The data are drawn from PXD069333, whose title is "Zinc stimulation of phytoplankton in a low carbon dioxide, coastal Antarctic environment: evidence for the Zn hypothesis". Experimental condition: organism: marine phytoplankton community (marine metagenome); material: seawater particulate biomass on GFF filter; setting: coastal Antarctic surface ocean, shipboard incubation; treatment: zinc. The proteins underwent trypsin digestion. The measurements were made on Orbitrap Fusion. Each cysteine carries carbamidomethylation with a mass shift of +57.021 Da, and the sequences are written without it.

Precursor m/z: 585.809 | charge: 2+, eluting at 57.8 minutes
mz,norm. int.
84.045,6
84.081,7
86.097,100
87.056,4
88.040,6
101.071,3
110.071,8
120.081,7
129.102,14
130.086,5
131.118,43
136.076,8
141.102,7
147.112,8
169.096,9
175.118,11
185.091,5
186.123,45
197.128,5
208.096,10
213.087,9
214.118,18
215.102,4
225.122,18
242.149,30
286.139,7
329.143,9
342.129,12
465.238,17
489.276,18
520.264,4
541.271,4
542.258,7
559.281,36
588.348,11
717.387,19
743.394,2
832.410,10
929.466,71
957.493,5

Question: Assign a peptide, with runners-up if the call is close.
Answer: LQPDEVGASVR
Posterior probability: 0.99

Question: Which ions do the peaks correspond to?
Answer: y1 (175.118), y5 (489.276), y6 (588.348), y7 (717.387), y8 (832.410), y9 (929.466), y9 2+ (465.238), b2 (242.149), y10-H2O 2+ (520.264), b2-NH3 (225.122), int. PD-CO (185.091), int. PD (213.087), int. EVG (286.139), int. PDE (342.129), Imm-E-H2O (84.045), Imm-L/I (86.097), Imm-D (88.040), Imm-Q (101.071)

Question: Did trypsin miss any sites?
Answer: There are none.